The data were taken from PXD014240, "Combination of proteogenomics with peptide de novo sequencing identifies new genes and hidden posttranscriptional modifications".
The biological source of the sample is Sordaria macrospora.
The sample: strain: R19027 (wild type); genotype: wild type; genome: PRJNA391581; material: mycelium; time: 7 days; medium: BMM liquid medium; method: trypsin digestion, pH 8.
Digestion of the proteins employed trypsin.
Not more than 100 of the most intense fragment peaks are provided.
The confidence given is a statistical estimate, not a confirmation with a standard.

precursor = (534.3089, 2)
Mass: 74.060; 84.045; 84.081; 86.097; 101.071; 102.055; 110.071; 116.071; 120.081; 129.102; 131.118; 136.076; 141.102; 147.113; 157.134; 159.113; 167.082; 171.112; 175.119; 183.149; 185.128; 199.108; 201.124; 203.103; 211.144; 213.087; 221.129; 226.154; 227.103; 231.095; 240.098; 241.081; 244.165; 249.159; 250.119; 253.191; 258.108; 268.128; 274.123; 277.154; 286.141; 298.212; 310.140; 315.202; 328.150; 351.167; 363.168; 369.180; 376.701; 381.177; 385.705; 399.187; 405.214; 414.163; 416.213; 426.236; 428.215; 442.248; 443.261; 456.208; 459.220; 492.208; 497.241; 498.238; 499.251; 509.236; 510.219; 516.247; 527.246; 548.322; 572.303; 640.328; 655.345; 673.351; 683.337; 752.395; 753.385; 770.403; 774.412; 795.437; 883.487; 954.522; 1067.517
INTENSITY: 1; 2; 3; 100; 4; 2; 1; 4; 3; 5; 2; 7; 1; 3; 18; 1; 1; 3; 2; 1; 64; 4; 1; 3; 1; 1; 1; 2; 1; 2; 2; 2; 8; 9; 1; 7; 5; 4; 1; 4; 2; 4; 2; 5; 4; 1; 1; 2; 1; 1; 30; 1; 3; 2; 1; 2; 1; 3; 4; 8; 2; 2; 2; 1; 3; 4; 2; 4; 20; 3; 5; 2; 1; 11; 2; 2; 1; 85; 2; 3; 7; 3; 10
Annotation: 147.11 y1 +K, 244.17 y2 +P, 315.20 y3 +A, 443.26 y4 +Q, 572.30 y5 +E, 673.35 y6 +T, 770.40 y7 +P, 385.71 y7++, 883.49 y8 +I, 442.25 y8++, 954.52 y9 +A, 185.13 b2 +IA, 298.21 b3 +I, 129.10 y1-H2O, 226.15 y2-H2O, 426.24 y4-NH3, 655.35 y6-H2O, 752.40 y7-H2O, 376.70 y7-H2O++, 157.13 a2, 171.11 int. PT-CO, 183.15 int. IP-CO, 199.11 int. PT, 211.14 int. IP, 240.10 int. EQ-H2O, 258.11 int. EQ, 310.14 int. PTE-H2O, 328.15 int. PTE, 456.21 int. PTEQ, 527.25 int. PTEQA, 74.06 imm. T, 84.05 imm. E-H2O, 84.08 imm. K-NH3, 86.10 imm. L/I, 101.07 imm. Q, 102.06 imm. E
Interpretation: IAIPTEQAPK
Confidence: 0.99
Alternatives: none in contention
Mods: none
Calculated mass: 1066.6023 Da
Backbone bonds with an ion: 9 of 9
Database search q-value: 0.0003
Protein: RNB domain-containing protein (SMACR_07544, A0A8S8ZWR5)
Residues: 641-650
Taxon: Sordaria macrospora
Specificity: one end was not made by the enzyme
Residues whose order the peaks leave open: none